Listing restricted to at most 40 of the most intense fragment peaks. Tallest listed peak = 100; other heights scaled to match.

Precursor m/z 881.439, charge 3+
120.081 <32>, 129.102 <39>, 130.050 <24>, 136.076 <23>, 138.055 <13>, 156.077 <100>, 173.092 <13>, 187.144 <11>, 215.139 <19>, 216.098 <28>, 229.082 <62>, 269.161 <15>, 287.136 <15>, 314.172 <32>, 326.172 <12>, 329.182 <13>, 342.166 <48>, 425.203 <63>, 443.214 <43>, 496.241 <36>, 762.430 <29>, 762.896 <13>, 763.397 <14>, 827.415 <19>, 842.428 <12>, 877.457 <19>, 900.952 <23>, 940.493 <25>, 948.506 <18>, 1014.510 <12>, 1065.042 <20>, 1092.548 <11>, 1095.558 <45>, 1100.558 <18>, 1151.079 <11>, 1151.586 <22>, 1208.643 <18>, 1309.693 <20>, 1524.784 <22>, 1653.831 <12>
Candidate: (ac)-GELTATNLFESQTIFADHKDLIH (firm, 99%)
Calculated mass: 2641.3024 Da; Backbone bonds with an ion: 15 of 22; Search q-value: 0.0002; Protein: Nucleoporin SEH1 (LOC113505304, A0A7E5WSG7); Location: 2-24; Protein's organism: Trichoplusia ni; Observed mass: 2641.295 Da
Peak labels:
m/z 120.081: Imm-F
m/z 156.077: y1
m/z 173.092: TA internal
m/z 187.144: LT-CO internal
m/z 215.139: LT internal
m/z 216.098: TN internal
m/z 229.082: b2
m/z 269.161: y2
m/z 287.136: ATN internal
m/z 314.172: a3
m/z 329.182: TNL internal
m/z 342.166: b3
m/z 425.203: b4-H2O
m/z 443.214: b4
m/z 496.241: b5-H2O
m/z 762.430: y6
m/z 762.896: y13²⁺
m/z 763.397: y13²⁺ M+1
m/z 827.415: y14²⁺
m/z 842.428: b8
m/z 877.457: y7
m/z 900.952: y15²⁺
m/z 1014.510: y17²⁺
m/z 1065.042: y18²⁺
m/z 1095.558: y9
m/z 1100.558: y19²⁺
m/z 1151.079: y20²⁺
m/z 1151.586: y20²⁺ M+1
m/z 1208.643: y10
m/z 1309.693: y11
m/z 1524.784: y13
m/z 1653.831: y14

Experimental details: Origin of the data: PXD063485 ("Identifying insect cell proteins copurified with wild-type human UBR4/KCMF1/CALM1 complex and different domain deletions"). The sample analysed here came from Trichoplusia ni. Experimental condition: strain: High Five cells; material: purified recombinant human UBR4/KCMF1/CALM1 complex with copurified insect proteins; extract: HisTrap affinity and size-exclusion purification. The digestion used Asp-N. These are HCD spectra acquired on Orbitrap Exploris 480.